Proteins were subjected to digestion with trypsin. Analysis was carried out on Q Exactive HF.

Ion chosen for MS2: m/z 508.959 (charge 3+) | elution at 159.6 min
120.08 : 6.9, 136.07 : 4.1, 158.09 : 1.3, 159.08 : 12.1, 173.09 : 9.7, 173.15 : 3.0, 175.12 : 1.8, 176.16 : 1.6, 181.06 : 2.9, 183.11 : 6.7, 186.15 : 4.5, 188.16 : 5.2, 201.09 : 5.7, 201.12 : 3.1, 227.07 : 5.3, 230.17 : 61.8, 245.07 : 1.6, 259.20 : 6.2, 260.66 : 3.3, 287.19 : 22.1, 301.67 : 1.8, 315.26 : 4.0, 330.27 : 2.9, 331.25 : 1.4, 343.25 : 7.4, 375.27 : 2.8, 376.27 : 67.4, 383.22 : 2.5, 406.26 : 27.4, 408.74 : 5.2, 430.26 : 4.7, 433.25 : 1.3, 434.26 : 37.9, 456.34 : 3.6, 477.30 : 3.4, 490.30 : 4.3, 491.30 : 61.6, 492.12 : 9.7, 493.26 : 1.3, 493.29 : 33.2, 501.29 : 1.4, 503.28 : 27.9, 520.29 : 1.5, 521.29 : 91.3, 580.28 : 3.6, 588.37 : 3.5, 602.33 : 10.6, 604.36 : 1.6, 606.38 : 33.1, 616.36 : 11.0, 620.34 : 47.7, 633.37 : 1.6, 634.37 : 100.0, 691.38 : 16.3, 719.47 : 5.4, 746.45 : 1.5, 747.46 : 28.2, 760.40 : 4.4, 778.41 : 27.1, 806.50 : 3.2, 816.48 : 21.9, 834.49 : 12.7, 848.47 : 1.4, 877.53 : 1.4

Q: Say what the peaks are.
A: 376.27: y1 +K[+229.1629], 491.30: y2 +D, 620.34: y3 +E, 691.38: y4 +A, 778.41: y5 +S, 287.19: b1 +[+229.1629]-G, 434.26: b2 +F, 521.29: b3 +S, 634.37: b4 +L, 747.46: b5 +L, 834.49: b6 +S, 602.33: y3-H2O, 301.67: y3-H2O(2+), 760.40: y5-H2O, 616.36: b4-H2O, 816.48: b6-H2O, 259.20: a1, 406.26: a2, 493.29: a3, 606.38: a4, 719.47: a5, 806.50: a6, 503.28: p-NH3(3+), 159.08: int. SA, 173.09: int. AE-CO, 183.11: int. SL-H2O, 201.09: int. AE, 201.12: int. SL, 227.07: int. ED-H2O, 245.07: int. ED, 120.08: imm(F), 230.17: tag ion

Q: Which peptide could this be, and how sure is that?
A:
1) [+229.1629]-GFSLLSAEDK[+229.1629], probability 99%

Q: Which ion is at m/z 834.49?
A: Ion b6 is the peak at m/z 834.49: the first 6 residues (GFSLLS), charge 1+.

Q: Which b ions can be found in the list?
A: b1, b2, b3, b4, b5 and b6.